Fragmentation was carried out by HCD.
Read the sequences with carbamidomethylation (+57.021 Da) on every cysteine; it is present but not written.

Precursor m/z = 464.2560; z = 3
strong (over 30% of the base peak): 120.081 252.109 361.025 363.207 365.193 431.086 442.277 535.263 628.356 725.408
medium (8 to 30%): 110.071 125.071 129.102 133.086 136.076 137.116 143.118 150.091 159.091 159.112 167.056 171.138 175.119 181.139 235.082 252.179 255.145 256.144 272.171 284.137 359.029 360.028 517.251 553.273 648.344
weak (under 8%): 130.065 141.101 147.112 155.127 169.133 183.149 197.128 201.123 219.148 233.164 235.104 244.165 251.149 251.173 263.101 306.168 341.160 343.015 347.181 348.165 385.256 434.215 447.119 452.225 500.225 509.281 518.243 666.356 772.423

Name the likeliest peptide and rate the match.
NHLSTIPWGLPR (99%)

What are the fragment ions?
imm. H 110.071; imm. W 159.091; y1 175.119; int(LS) 201.123; b2-NH3 235.082; int(HL) 251.149; b2 252.109; y2-NH3 255.145; int(PW-CO) 256.144; y2 272.171; int(PW) 284.137; y5-NH3++ 306.168; int(PWG) 341.160; b3-H2O 347.181; b3-NH3 348.165; y6++ 363.207; b3 365.193; y3 385.256; b4-H2O 434.215; y4 442.277; b4 452.225; b5-H2O 535.263; b5 553.273; y5 628.356; b6-H2O 648.344; b6 666.356; y6 725.408

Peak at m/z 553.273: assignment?
m/z 553.273 is b5: the first 5 residues (NHLST), charge 1+.